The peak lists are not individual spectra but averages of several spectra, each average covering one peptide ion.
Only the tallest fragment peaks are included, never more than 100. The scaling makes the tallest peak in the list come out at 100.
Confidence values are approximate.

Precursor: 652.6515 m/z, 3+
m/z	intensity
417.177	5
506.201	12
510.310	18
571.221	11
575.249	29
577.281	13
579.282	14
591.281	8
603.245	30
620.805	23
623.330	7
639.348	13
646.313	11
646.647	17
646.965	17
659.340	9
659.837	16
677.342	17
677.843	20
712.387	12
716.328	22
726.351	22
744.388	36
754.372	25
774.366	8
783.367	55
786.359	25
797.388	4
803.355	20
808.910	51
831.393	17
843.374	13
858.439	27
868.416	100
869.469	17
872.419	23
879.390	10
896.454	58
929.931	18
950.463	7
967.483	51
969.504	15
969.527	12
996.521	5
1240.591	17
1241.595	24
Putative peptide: PDFGWISWVNDEHVVR (almost certain)
PTMs: none; Explained intensity: 53%; Cleavages seen: 11 of 15; Residues whose order the peaks leave open: F3-G4, H13-R16
Assignments:
510.310: y4
639.348: y5
754.372: y6
868.416: y7
967.483: y8
577.281: y9++
1240.591: y10
620.805: y10++
677.342: y11++
872.419: y14++
929.931: y15++
417.177: b4
603.245: b5
716.328: b6
803.355: b7
950.463: y8-NH3
575.249: a5
646.647: p-H2O+++
646.965: p-NH3+++
506.201: internal DFGW
677.843: y11++ M+1
1241.595: y10 M+1

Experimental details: Sample organism: Zea mays. Fragmentation used: CID.